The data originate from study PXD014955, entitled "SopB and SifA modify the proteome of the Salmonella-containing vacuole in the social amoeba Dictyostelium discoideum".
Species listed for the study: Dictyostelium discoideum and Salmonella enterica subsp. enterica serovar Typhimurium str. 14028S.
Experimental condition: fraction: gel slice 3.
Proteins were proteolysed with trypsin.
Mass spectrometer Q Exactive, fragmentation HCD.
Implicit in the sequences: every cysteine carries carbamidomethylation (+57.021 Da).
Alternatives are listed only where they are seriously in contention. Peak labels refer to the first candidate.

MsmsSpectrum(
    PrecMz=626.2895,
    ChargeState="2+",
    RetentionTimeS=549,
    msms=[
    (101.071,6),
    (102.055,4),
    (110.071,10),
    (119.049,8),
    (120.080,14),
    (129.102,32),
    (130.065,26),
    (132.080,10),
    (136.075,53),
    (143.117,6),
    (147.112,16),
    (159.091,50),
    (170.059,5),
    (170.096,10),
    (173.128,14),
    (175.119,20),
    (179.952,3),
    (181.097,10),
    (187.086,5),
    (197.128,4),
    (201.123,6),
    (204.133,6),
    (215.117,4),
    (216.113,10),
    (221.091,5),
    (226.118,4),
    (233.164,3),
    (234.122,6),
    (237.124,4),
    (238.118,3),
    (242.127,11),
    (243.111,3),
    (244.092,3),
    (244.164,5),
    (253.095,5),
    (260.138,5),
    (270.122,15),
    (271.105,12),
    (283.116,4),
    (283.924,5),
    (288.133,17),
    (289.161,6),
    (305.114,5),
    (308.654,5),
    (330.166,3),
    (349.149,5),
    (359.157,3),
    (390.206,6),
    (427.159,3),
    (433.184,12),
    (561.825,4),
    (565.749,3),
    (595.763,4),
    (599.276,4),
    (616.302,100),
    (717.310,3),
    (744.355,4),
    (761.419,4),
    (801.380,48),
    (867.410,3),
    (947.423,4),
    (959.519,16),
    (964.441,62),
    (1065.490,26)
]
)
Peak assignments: 175.119 [y1+], 289.161 [y2+], 390.206 [y3+], 616.302 [y5+], 308.654 [y5++], 744.355 [y6+], 801.380 [y7+], 964.441 [y8+], 1065.490 [y9+], 288.133 [b2+], 599.276 [y5-NH3+], 947.423 [y8-NH3+], 270.122 [b2-H2O+], 433.184 [b3-H2O+], 260.138 [a2+], 221.091 [internal YG], 226.118 [internal QP], 349.149 [internal YGQ], 101.071 [imm Q], 102.055 [imm E], 136.075 [imm Y], 159.091 [imm W]
Top candidate: WTYGQPETNR, 99%
Calculated mass: 1250.5680 Da; Bonds covered: 8 of 9; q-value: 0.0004; Neutral mass: 1250.564 Da; Stretches of unproven order: P6-E7